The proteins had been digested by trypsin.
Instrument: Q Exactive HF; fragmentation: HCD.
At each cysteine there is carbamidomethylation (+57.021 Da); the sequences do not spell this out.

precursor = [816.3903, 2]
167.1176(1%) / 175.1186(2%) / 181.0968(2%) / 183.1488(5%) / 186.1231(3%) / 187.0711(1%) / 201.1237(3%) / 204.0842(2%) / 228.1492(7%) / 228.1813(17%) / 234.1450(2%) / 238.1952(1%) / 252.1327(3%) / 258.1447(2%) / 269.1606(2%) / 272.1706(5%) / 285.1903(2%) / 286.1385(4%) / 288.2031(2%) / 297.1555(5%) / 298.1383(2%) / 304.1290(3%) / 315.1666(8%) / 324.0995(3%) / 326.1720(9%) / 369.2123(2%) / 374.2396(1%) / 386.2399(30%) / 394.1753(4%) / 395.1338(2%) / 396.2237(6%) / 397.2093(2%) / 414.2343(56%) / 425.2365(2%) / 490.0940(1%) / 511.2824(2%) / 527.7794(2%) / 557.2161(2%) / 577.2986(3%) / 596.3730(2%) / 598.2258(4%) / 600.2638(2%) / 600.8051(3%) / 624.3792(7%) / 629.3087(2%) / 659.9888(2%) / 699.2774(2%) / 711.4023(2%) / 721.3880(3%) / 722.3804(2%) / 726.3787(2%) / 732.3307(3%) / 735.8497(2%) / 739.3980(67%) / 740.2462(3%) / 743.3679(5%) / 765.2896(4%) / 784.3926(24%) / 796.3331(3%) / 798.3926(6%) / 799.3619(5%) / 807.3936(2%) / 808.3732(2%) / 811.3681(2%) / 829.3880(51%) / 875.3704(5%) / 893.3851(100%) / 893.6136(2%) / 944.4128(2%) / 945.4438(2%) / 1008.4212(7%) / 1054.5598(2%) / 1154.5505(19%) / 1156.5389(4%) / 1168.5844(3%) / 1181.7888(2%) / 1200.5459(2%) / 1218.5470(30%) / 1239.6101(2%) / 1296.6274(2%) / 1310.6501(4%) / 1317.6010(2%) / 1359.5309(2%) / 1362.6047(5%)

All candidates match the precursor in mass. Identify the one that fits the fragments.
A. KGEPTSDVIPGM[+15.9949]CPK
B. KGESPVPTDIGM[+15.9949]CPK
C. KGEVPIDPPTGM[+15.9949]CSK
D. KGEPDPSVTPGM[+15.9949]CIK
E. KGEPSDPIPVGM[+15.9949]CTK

Answer: C (KGEVPIDPPTGM[+15.9949]CSK). Ion matches (b and y): 3 for A, 3 for B, 13 for C, 3 for D and 4 for E.

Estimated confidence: very strong, 99%
Peak identities:
  234.1450 y2
  394.1753 y3
  598.2258 y5
  699.2774 y6
  796.3331 y7
  893.3851 y8
  1008.4212 y9
  1218.5470 y11
  186.1231 b2
  315.1666 b3
  414.2343 b4
  511.2824 b5
  739.3980 b7
  732.3307 y7-64
  829.3880 y8-64
  875.3704 y8-18
  944.4128 y9-64
  1154.5505 y11-64
  1200.5459 y11-18
  297.1555 b3-18
  298.1383 b3-17
  396.2237 b4-18
  397.2093 b4-17
  721.3880 b7-18
  386.2399 a4
  711.4023 a7
  784.3926 parent-64^2+
  807.3936 parent-18^2+
  187.0711 int. GE
  286.1385 int. GEV
  326.1720 int. EVP
  425.2365 int. VPID